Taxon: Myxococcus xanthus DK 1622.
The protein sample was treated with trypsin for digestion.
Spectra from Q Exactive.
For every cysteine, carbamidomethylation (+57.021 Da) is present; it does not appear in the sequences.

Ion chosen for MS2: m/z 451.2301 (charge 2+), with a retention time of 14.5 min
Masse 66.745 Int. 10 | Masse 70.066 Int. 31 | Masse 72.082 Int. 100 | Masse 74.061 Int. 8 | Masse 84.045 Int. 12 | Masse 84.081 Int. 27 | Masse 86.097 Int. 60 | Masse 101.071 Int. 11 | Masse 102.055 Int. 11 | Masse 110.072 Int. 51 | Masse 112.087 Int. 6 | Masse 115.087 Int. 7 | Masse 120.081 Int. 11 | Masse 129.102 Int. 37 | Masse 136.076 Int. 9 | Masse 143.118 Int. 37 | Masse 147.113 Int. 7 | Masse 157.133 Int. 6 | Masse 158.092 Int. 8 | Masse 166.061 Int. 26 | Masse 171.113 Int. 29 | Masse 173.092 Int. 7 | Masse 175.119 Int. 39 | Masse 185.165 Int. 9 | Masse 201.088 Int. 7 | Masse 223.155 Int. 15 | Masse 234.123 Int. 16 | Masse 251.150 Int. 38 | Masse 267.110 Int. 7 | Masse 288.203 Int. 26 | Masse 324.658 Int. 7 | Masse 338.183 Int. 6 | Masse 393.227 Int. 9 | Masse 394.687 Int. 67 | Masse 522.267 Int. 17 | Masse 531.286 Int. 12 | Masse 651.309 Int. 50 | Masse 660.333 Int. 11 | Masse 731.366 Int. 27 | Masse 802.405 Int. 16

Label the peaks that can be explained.
y1 175.119, y3 393.227, y4 522.267, y5 651.309, y6²⁺ 394.687, b2 251.150, y1-NH3 158.092, a2 223.155, int HE 267.110, immonium E-H2O 84.045, immonium L/I 86.097, immonium E 102.055, immonium H 110.072, immonium R-NH3 112.087, immonium F 120.081

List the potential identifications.
LHEEFAR, probability 0.99

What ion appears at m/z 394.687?
The m/z 394.687 peak is y6²⁺, meaning the last 6 residues (HEEFAR), charge 2+.

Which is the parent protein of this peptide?
Ribosomal RNA small subunit methyltransferase I (rsmI, Q1D6H8), residues 192 to 198.